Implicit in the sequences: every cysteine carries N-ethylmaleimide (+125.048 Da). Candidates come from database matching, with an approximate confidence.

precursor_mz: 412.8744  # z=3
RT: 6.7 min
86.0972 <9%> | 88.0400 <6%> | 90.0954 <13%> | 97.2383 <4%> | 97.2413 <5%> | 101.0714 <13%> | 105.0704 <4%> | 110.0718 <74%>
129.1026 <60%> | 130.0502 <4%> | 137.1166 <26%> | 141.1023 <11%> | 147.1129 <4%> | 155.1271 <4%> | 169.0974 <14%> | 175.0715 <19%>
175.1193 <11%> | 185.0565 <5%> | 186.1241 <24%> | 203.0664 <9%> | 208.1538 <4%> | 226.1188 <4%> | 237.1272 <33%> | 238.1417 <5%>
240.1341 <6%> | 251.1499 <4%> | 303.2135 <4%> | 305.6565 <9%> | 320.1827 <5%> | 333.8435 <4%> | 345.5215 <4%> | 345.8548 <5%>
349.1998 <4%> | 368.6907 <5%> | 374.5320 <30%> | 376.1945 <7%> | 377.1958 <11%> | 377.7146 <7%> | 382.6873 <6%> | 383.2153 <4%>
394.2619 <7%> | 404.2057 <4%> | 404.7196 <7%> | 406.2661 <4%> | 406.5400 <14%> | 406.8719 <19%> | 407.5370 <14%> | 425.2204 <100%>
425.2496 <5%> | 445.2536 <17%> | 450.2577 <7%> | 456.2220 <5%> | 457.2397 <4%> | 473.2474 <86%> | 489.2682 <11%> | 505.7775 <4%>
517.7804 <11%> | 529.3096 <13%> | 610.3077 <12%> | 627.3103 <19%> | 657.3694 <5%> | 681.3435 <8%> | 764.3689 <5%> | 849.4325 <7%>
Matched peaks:
  175.1193 y1 +R
  376.1945 y3 +NS
  473.2474 y4 +P
  237.1272 y4 2+
  610.3077 y5 +H
  305.6565 y5 2+
  681.3435 y6 +A
  849.4325 y8 +PA
  425.2204 y8 2+
  489.2682 y9 2+ +K
  517.7804 y10 2+ +G
  345.5215 y10 3+
  374.5320 y11 3+ +S
  203.0664 b2 +DS
  627.3103 b7
  764.3689 b8 +H
  382.6873 b8 2+
  456.2220 y4-NH3
  185.0565 b2-H2O
  88.0400 a1
  175.0715 a2
  406.8719 precursor-H2O 3+
  141.1023 internal-PA-CO
  169.0974 internal-PA
  186.1241 internal-GK
  240.1341 internal-PAA
  377.1958 internal-PAAH
  110.0718 immonium H
  345.8548 y10 3+ isotope
Rank 1: DSGKPAAHPNSR
Estimated confidence: confident, 99%
Mods: none
Monoisotopic mass: 1235.6007 Da
Share of listed intensity explained: 65%
Cleavages seen: 9 of 11
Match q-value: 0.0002
Source protein: Phosphoenolpyruvate carboxykinase [GTP] (Pepck1, P20007)
Position in protein: 420-431
Order not shown by the fragments: P5-A6, N10-S11

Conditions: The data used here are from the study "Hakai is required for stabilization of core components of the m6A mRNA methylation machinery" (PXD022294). The origin of the sample is Drosophila melanogaster. Recorded for this sample: strain: S2R+; material: cells; silac mix: Hakai knockdown (heavy) vs lacZ control knockdown (light), forward. Proteins were digested with trypsin. Run on Q Exactive Plus, fragmented with HCD.